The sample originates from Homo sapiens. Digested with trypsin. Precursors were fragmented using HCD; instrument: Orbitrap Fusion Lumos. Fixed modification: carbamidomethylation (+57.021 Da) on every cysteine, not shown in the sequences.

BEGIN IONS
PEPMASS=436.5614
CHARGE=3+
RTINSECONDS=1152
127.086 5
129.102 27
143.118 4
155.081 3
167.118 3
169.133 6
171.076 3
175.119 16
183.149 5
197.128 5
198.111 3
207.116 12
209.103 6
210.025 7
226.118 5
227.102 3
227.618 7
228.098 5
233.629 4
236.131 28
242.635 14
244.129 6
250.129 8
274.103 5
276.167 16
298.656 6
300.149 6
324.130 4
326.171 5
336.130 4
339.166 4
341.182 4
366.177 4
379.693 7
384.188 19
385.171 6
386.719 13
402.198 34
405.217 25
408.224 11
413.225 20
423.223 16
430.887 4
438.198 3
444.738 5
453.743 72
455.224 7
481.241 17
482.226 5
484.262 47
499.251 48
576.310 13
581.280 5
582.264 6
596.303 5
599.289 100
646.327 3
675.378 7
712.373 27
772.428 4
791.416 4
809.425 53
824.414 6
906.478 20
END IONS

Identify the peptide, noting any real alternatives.
KDGTPPIDAHTR
Probability: 0.99
Runners-up: none

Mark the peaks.
175.119 [y1], 198.111 [y3-H2O(2+)], 207.116 [y3(2+)], 209.103 [int(AH)], 226.118 [b2-H2O], 227.102 [b2-NH3], 233.629 [y4-H2O(2+)], 242.635 [y4(2+)], 244.129 [b2], 250.129 [b5(2+)], 274.103 [int(DGT)], 276.167 [y2], 298.656 [b6(2+)], 300.149 [y5(2+)], 324.130 [int(DAH)], 326.171 [int(PID)], 384.188 [b4-H2O], 385.171 [b4-NH3], 402.198 [b4], 405.217 [y7(2+)], 413.225 [y3], 423.223 [int(PPID)], 430.887 [precursor-NH3(3+)], 444.738 [y8-H2O(2+)], 453.743 [y8(2+)], 481.241 [b5-H2O], 482.226 [b5-NH3], 484.262 [y4], 499.251 [b5], 581.280 [y5-H2O], 582.264 [y5-NH3], 596.303 [b6], 599.289 [y5], 712.373 [y6], 791.416 [y7-H2O], 809.425 [y7], 824.414 [b8], 906.478 [y8]